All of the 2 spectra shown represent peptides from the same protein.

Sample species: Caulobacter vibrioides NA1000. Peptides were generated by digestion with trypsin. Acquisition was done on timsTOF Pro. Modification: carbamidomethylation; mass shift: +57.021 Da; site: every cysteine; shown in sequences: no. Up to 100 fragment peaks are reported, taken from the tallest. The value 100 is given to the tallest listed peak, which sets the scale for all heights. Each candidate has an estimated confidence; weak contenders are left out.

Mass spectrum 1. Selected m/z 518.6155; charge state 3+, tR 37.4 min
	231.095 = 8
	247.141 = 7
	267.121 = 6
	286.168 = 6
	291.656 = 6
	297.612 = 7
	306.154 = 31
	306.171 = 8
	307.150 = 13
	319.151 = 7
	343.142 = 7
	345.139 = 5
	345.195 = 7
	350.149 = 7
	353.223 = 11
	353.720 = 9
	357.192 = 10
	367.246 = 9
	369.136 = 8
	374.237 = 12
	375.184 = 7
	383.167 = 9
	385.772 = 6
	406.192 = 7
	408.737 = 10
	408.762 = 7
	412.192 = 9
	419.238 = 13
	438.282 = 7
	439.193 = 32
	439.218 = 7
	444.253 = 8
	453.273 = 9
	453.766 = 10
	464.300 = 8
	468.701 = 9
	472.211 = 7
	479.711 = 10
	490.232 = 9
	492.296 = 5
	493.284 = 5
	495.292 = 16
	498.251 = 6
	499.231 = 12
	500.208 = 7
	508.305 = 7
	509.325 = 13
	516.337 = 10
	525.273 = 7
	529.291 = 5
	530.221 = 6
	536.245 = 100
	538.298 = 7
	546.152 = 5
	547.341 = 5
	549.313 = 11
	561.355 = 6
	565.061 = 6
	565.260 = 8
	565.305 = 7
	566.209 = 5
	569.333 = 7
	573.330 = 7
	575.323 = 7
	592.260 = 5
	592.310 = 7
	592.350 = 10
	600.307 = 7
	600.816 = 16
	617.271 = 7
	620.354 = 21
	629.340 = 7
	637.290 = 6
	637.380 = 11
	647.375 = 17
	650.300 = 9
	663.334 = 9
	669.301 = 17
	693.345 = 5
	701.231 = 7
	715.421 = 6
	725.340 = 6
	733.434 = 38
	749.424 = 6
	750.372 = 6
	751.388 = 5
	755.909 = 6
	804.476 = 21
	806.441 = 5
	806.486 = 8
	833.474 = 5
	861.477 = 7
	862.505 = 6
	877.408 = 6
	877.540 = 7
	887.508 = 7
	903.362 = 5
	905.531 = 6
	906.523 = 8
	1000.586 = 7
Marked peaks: 231.10 is y2 +PD | 439.19 is y4 +AH | 536.25 is y5 +P | 750.37 is y7 +TL | 600.31 is y11²⁺ | 492.30 is b5 | 620.35 is b6 +Q | 733.43 is b7 +L | 804.48 is b8 +A | 905.53 is b9 +T | 350.15 is y3-H2O | 715.42 is b7-H2O | 887.51 is b9-H2O | 444.25 is b9-H2O²⁺ | 1000.59 is b10-H2O | 464.30 is a5 | 306.15 is internal PAH | 419.24 is internal LPAH
Putative peptide: AGLLHQLATLPAHPD
Conf.: confident

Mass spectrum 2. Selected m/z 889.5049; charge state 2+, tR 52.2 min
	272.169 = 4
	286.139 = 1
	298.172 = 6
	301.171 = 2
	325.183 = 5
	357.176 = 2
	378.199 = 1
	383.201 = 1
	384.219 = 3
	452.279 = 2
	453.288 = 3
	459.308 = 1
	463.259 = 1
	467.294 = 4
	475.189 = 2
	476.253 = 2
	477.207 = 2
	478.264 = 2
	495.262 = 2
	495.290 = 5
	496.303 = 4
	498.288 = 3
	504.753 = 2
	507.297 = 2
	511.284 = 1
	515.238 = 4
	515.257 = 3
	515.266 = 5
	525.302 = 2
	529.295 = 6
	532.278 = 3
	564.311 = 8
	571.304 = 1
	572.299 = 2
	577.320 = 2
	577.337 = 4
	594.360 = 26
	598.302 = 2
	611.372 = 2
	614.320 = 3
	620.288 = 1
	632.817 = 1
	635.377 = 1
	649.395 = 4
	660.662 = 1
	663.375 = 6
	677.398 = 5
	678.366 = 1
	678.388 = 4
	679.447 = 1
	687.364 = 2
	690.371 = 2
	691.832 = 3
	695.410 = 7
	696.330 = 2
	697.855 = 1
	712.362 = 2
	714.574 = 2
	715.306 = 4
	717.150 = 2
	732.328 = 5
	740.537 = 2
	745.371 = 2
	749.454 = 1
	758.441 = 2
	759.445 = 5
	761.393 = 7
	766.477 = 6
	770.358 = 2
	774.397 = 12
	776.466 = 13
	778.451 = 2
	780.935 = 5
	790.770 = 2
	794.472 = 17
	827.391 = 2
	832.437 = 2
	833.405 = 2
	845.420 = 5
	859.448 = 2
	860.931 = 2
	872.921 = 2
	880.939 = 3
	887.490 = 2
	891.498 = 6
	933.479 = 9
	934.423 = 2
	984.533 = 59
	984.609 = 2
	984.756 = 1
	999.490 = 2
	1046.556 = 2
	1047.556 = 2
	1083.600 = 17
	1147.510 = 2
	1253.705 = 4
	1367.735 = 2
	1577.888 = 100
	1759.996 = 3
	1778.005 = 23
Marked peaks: 529.30 is y5 | 687.36 is y7 +GT | 774.40 is y8 +S | 887.49 is y9 +I | 984.53 is y10 +P | 1083.60 is y11 +V | 1253.71 is y13 +GL | 1367.74 is y14 +N | 1577.89 is y16 +PI | 298.17 is b3 +SLP | 525.30 is b5 +IN | 695.41 is b7 +GL | 794.47 is b8 +V | 511.28 is y5-H2O | 780.94 is y16-NH3²⁺ | 507.30 is b5-H2O | 564.31 is b6-H2O | 677.40 is b7-H2O | 678.39 is b7-NH3 | 776.47 is b8-H2O | 766.48 is a8 | 1778.01 is parent | 286.14 is internal LGD | 325.18 is internal PIN | 384.22 is internal NGLV | 495.29 is internal PINGL | 594.36 is internal PINGLV
Putative peptide: SLPINGLVPISGTPLGDK
Conf.: confident

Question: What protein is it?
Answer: Biotin synthase (bioB, B8H640).

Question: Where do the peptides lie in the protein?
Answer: AGLLHQLATLPAHPD (208-222), SLPINGLVPISGTPLGDK (223-240).

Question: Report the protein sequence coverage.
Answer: Out of 341 residues, 33; that is 10%.